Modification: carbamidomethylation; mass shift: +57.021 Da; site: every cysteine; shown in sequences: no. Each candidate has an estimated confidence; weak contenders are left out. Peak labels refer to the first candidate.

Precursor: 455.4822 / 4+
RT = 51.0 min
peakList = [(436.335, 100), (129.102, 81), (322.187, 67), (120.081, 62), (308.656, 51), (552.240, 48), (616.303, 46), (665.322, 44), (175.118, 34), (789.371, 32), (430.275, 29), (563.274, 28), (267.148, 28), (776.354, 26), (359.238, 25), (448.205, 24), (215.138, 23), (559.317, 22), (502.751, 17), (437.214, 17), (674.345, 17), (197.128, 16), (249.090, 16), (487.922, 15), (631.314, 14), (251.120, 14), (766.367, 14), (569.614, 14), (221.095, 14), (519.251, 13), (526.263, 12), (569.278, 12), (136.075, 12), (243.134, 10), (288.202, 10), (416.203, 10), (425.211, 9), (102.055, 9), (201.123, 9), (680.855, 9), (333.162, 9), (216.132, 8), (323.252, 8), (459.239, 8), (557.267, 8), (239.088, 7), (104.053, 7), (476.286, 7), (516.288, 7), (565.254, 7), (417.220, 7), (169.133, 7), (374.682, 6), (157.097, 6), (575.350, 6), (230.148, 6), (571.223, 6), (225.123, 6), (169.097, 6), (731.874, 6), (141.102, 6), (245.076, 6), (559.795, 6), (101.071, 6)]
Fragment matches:
175.118: y1+
288.202: y2+
359.238: y3+
430.275: y4+
559.317: y5+
674.345: y6+
789.371: y7+
459.239: y8++
502.751: y9++
680.855: y12++
487.922: y13+++
526.263: y14+++
569.278: y15+++
243.134: b2+
225.123: b2-H2O+
215.138: a2+
102.055: Imm-E
569.614: y15+++ M+1
Best hit: IEDTKDLSKDDEAALR
Match confidence: almost certain, 99%
Intensity explained: 25%; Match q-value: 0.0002

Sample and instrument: Proteins were cut into peptides with trypsin. For these measurements the instrument was Q Exactive HF and fragmentation was done by HCD.